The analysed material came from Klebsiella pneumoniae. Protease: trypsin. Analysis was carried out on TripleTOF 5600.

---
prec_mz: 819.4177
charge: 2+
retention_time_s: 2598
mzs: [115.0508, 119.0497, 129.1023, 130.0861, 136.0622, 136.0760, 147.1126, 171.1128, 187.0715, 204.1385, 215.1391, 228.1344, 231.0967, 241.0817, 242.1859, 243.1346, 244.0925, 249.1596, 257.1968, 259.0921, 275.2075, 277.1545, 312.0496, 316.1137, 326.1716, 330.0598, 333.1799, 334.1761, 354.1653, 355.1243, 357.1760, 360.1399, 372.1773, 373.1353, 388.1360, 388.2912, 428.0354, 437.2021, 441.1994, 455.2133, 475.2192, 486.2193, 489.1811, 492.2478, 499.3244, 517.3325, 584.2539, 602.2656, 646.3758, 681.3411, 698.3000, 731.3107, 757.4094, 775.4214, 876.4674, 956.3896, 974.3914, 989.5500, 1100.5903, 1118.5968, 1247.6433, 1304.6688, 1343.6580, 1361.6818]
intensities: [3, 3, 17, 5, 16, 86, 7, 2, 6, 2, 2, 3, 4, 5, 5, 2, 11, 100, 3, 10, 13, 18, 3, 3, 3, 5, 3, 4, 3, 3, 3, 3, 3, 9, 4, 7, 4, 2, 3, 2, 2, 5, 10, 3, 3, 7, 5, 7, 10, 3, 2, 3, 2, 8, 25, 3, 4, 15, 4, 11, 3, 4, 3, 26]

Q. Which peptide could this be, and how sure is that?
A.
1) YLGGEELTEEEIKK, probability 0.99

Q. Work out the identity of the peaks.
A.
- y1, 147.1126
- y2, 275.2075
- y3, 388.2912
- y4, 517.3325
- y5, 646.3758
- y6, 775.4214
- y7, 876.4674
- y8, 989.5500
- y9, 1118.5968
- y10, 1247.6433
- y11, 1304.6688
- y12, 1361.6818
- y12 2+, 681.3411
- b2, 277.1545
- b3, 334.1761
- y1-H2O, 129.1023
- y1-NH3, 130.0861
- y2-H2O, 257.1968
- y4-H2O, 499.3244
- y6-H2O, 757.4094
- y9-H2O, 1100.5903
- y12-H2O, 1343.6580
- a2, 249.1596
- int. GG, 115.0508
- int. LG, 171.1128
- int. GE, 187.0715
- int. LT, 215.1391
- int. LGG, 228.1344
- int. TE, 231.0967
- int. EE-H2O, 241.0817
- int. IK, 242.1859
- int. EL, 243.1346
- int. GGE, 244.0925
- int. EE, 259.0921
- int. GEE, 316.1137
- int. EEL-H2O, 354.1653
- int. LGGE, 357.1760
- int. TEE, 360.1399
- int. EEL, 372.1773
- int. GGEE, 373.1353
- int. EEE, 388.1360
- int. TEEE, 489.1811
- imm Y, 136.0760